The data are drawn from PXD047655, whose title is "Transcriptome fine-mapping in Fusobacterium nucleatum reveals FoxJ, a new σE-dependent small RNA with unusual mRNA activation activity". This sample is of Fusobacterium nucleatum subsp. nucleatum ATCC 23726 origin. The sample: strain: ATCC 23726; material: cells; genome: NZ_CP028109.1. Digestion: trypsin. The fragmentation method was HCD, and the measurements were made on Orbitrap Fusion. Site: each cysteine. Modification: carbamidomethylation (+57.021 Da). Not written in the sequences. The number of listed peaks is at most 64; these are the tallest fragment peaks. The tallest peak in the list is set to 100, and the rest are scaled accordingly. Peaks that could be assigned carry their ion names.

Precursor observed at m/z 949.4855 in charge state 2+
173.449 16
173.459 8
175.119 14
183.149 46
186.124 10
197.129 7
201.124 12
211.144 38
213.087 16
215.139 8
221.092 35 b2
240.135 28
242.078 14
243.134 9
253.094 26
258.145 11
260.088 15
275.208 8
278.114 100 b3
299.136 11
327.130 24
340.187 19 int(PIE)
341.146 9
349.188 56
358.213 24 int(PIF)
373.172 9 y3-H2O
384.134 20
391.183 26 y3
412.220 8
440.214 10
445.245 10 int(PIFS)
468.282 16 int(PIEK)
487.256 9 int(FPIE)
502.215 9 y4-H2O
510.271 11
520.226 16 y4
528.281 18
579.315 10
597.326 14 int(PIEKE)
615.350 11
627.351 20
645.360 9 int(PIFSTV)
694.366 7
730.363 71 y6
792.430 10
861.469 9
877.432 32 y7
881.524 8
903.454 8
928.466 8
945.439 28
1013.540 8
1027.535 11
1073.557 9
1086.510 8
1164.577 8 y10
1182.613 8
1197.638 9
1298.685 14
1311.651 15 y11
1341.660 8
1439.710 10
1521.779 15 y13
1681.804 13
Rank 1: YGGVPIFSTVFPIEKED - 99%
Modifications: none
Calculated mass: 1896.9509 Da
Precursor mass error: +2.9 ppm
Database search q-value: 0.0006
Species: Fusobacterium nucleatum
Residues whose order the peaks leave open: Y1-G2, P5-I6, S8-V10, P12-I13, K15-D17